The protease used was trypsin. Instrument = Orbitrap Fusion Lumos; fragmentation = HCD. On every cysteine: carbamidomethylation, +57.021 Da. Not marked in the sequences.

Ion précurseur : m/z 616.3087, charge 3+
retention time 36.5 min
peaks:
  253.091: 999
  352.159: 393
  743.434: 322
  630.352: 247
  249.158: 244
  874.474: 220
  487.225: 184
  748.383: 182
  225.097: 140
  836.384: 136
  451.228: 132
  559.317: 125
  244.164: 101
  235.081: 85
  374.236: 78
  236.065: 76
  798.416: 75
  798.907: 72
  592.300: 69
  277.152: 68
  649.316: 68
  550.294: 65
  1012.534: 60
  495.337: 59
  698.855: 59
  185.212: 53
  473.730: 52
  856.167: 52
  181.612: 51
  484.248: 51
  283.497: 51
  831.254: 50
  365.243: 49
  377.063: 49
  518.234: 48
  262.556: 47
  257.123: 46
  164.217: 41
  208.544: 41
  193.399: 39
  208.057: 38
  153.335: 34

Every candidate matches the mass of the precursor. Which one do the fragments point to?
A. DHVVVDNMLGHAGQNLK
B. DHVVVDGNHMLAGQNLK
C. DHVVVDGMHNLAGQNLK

Result: B, DHVVVDGNHMLAGQNLK.

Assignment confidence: near certain, 99%
Annotation: y3+ = 374.236 | y5+ = 559.317 | y6+ = 630.352 | y7+ = 743.434 | y8+ = 874.474 | y12++ = 649.316 | y13++ = 698.855 | y14++ = 748.383 | b2+ = 253.091 | b3+ = 352.159 | b4+ = 451.228 | b5+ = 550.294 | b8+ = 836.384 | b9++ = 487.225 | b2-H2O+ = 235.081 | a2+ = 225.097 | int. AGQ = 257.123